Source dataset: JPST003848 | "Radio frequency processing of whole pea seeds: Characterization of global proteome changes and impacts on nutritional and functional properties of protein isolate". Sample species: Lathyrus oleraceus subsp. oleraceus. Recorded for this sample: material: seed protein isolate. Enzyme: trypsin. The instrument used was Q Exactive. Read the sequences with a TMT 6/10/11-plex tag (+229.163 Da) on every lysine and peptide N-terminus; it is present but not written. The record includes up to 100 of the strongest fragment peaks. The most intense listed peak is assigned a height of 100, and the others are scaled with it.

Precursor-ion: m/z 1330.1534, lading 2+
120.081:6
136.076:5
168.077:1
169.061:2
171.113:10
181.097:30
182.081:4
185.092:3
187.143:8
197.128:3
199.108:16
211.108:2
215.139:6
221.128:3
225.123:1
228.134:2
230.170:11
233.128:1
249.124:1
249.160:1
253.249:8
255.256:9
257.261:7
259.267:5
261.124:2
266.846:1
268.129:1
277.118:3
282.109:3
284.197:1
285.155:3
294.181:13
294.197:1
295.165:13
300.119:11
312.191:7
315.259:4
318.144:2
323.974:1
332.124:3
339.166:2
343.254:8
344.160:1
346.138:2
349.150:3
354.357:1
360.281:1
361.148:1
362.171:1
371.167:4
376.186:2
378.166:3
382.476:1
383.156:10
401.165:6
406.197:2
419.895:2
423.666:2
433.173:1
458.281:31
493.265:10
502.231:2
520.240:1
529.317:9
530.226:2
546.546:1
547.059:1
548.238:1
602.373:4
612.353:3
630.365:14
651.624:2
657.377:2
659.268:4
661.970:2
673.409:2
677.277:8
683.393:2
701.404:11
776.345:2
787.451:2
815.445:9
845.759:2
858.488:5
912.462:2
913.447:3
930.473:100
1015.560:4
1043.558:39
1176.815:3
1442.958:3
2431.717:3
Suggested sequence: LDATANDIPSDTFEVQGYPTLY
Conf.: almost certain
Modifications: only the fixed ones | Chemical formula: C117[13C]4H180N25[15N]O41 | Theoretical neutral mass: 2658.2904 Da | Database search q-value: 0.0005 | Measured neutral mass: 2658.292 Da
Ions assigned:
  120.081 immonium F
  136.076 immonium Y
  171.113 int(PT-CO)
  181.097 int(PT-H2O)
  182.081 y1
  185.092 int(PS)
  187.143 int(TL-CO)
  197.128 int(TL-H2O)
  199.108 int(PT)
  215.139 int(TL)
  221.128 int(TF-CO)
  228.134 int(VQ)
  230.170 intact tag
  233.128 int(YP-CO)
  249.124 int(TF)
  261.124 int(YP)
  277.118 int(FE)
  282.109 int(PSD-H2O)
  285.155 int(VQG)
  294.181 int(PTL-H2O)
  295.165 y2
  300.119 int(PSD)
  312.191 int(PTL)
  315.259 a1
  318.144 int(GYP)
  343.254 b1
  344.160 int(YPT-H2O)
  349.150 int(QGY)
  362.171 int(YPT)
  376.186 int(FEV)
  378.166 int(TFE)
  401.165 int(PSDT)
  458.281 b2
  493.265 y4
  529.317 b3
  548.238 int(PSDTF)
  602.373 a4
  612.353 b4-H2O
  630.365 b4
  673.409 a5
  677.277 int(PSDTFE)
  683.393 b5-H2O
  701.404 b5
  787.451 a6
  815.445 b6
  912.462 b7-H2O
  913.447 b7-NH3
  930.473 b7
  1015.560 a8
  1043.558 b8